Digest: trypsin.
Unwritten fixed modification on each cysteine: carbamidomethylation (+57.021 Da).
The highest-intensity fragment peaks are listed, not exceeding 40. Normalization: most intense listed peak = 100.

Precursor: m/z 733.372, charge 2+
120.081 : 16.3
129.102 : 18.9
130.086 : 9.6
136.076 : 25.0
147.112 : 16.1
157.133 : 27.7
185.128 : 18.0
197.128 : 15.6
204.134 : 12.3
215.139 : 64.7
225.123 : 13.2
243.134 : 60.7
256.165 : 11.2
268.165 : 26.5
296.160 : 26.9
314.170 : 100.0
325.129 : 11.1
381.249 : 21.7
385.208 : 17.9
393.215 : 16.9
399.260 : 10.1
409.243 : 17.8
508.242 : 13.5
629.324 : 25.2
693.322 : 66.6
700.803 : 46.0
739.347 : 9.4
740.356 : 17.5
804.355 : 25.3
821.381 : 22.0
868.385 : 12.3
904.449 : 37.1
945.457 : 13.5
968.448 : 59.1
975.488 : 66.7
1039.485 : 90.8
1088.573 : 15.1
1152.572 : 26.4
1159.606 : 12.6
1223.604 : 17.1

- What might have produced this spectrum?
    ELAIAFQGQDM[Oxidation]VK 0.99

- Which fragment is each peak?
  147.112 y_1
393.215 y_3
508.242 y_4
693.322 y_6
821.381 y_7
968.448 y_8
1039.485 y_9
1152.572 y_10
1223.604 y_11
243.134 b_2
314.170 b_3
129.102 y_1-H2O
130.086 y_1-NH3
629.324 y_6-CH4SO
804.355 y_7-NH3
904.449 y_8-CH4SO
975.488 y_9-CH4SO
1088.573 y_10-CH4SO
1159.606 y_11-CH4SO
225.123 b_2-H2O
296.160 b_3-H2O
409.243 b_4-H2O
215.139 a_2
157.133 int. LA-CO
185.128 int. LA
256.165 int. AIA
120.081 F immonium

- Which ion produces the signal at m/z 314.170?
  That's b_3 at m/z 314.170, in other words the first 3 residues (ELA), charge 1+.

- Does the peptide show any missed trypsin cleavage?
  No site was missed.

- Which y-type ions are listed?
  y1, y3, y4, y6, y7, y8, y9, y10 and y11.